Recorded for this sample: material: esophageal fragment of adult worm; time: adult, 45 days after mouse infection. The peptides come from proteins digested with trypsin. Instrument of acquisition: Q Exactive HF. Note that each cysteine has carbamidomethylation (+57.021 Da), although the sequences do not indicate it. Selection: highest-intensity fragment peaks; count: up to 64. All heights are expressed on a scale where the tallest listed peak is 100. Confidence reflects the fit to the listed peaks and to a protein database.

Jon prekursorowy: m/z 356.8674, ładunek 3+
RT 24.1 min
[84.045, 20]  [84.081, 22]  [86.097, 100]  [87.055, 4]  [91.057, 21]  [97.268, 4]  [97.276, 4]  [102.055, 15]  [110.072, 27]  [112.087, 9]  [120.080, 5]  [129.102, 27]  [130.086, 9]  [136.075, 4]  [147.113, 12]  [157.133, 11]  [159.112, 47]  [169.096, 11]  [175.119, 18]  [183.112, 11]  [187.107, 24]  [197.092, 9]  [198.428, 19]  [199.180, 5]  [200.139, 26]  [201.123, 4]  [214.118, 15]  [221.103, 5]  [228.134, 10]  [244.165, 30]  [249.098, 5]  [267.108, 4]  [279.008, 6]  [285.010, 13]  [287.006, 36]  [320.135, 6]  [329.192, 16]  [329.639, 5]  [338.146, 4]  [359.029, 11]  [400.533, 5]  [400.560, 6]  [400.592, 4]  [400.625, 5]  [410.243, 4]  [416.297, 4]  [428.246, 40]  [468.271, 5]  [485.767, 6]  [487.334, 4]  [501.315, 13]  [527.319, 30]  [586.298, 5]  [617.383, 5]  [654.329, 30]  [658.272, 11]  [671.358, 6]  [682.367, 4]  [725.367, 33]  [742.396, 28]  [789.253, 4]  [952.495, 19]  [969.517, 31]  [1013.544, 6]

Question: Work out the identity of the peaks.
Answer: 175.119 y1; 329.192 y3; 671.358 y6; 742.396 y7; 428.246 y8 2+; 969.517 y9; 214.118 b2; 468.271 y4-NH3; 654.329 y6-NH3; 725.367 y7-NH3; 952.495 y9-NH3; 197.092 b2-NH3; 84.045 imm E-H2O; 86.097 imm L/I; 87.055 imm N; 102.055 imm E; 112.087 imm R-NH3

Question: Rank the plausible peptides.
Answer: VNLAGERPGR [near certain]